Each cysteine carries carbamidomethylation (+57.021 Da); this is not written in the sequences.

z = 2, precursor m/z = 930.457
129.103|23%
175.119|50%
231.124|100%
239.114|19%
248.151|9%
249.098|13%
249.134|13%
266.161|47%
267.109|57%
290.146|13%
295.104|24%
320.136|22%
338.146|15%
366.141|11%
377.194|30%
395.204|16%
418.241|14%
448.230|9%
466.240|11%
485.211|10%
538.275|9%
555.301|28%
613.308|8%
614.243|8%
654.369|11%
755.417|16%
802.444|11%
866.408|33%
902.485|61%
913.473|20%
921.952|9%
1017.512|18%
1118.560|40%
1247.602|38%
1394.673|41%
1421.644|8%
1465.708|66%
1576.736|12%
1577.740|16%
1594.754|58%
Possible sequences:
1) KHEAFETDFTVHKDR (very high, 99%)
Chemical formula: C82H122N24O26 | Share of listed intensity explained: 79% | Protein match: Spectrin alpha chain, non-erythrocytic 1 (SPTAN1, Q13813) | Species: Homo sapiens | Neutral mass: 1858.899 Da | Residues whose order the peaks leave open: none
Interpreted peaks: y_1 = 175.119 | internal HE-CO = 239.114 | b_2-H2O = 248.151 | internal HE-H2O = 249.098 | b_2-NH3 = 249.134 | b_2 = 266.161 | internal HE = 267.109 | y_2 = 290.146 | internal HEA-H2O = 320.136 | internal HEA = 338.146 | b_3-H2O = 377.194 | b_3 = 395.204 | y_3 = 418.241 | b_4-H2O = 448.230 | b_4 = 466.240 | internal HEAF = 485.211 | y_4-NH3 = 538.275 | y_4 = 555.301 | b_5 = 613.308 | y_5 = 654.369 | y_6 = 755.417 | y_14++ = 866.408 | y_7 = 902.485 | y_8 = 1017.512 | y_9 = 1118.560 | y_10 = 1247.602 | y_11 = 1394.673 | y_12 = 1465.708 | y_13-H2O = 1576.736 | y_13-H2O isotope = 1577.740 | y_13 = 1594.754

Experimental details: The sample under study is from Homo sapiens. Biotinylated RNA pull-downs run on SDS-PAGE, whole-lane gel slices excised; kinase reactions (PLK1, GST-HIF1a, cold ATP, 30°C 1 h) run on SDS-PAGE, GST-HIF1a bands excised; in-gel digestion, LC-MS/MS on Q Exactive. Experimental condition: material: in vitro kinase reaction (recombinant GST-HIF1a); treatment: kinase: PLK1 T210D (active). Digestion: trypsin. Fragmentation by HCD; spectra measured on Q Exactive.